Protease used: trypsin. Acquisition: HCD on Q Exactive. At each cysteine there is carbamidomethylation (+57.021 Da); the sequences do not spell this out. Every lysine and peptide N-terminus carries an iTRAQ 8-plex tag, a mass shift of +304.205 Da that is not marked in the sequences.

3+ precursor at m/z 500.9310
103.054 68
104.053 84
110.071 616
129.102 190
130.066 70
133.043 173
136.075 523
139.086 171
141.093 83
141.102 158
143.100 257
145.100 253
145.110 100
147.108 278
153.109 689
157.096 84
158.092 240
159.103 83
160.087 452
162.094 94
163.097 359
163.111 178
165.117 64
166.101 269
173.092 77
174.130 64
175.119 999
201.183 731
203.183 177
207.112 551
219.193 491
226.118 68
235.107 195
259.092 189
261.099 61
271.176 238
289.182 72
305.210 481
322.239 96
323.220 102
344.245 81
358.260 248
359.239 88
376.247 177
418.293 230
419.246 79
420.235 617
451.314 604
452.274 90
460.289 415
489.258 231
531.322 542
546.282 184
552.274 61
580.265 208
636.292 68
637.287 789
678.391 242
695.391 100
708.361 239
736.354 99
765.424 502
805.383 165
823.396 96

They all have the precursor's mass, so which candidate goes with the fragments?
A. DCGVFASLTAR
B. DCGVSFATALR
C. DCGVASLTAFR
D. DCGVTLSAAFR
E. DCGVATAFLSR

B - DCGVSFATALR. Series b and y, matched ions: 7 for A, 11 for B, 6 for C, 6 for D and 6 for E.

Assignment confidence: very high, 99%
Peak assignments: C(cam) immonium at 133.043, y1-NH3 at 158.092, y1 at 175.119, y2-NH3 at 271.176, whole tag at 305.210, y3 at 359.239, b1 at 420.235, y4 at 460.289, y5 at 531.322, a2 at 552.274, b2 at 580.265, b3 at 637.287, y6 at 678.391, a4 at 708.361, b4 at 736.354, y7 at 765.424, b5-H2O at 805.383, b5 at 823.396